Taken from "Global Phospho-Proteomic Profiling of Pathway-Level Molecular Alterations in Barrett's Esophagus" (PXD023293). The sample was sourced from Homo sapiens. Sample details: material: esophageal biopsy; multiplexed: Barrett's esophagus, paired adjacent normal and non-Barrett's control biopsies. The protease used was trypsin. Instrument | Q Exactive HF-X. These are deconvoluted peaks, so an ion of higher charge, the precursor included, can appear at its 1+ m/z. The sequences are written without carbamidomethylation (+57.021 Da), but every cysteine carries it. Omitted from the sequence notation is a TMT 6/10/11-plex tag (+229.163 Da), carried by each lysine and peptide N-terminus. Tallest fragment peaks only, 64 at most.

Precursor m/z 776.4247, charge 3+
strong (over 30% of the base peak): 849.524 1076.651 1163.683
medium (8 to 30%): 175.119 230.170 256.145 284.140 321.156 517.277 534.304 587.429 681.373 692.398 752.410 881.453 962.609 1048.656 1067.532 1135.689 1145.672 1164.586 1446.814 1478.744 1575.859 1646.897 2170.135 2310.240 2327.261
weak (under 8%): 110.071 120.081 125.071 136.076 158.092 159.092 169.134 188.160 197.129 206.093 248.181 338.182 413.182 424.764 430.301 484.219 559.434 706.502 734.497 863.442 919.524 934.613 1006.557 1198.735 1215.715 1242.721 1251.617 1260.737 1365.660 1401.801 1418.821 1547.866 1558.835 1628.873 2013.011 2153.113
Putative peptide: KFDLNSPWEAFPVYR [high]
Backbone bonds with an ion: 13 of 14; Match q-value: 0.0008; Organism: Homo sapiens; Measured neutral mass: 2326.252 Da; Residues whose order the peaks leave open: P12-V13
Peak assignments: 120.081 (immonium F), 136.076 (immonium Y), 158.092 (y1-NH3), 159.092 (immonium W), 169.134 (int PV-CO), 175.119 (y1), 197.129 (int PV), 230.170 (intact tag), 256.145 (int PW-CO), 284.140 (int PW), 321.156 (y2-NH3), 338.182 (y2), 413.182 (int PWE), 484.219 (int PWEA), 517.277 (y4-NH3), 534.304 (y4), 559.434 (a1), 587.429 (b1), 681.373 (y5), 706.502 (a2), 734.497 (b2), 752.410 (y6), 849.524 (b3), 863.442 (y7-H2O), 881.453 (y7), 934.613 (a4), 962.609 (b4), 1048.656 (a5), 1067.532 (y8), 1076.651 (b5), 1135.689 (a6), 1145.672 (b6-H2O), 1163.683 (b6), 1164.586 (y9), 1242.721 (b7-H2O), 1251.617 (y10), 1260.737 (b7), 1365.660 (y11), 1418.821 (a8), 1446.814 (b8), 1478.744 (y12), 1547.866 (a9), 1558.835 (b9-NH3), 1575.859 (b9), 1628.873 (b10-H2O), 1646.897 (b10), 2327.261 (p)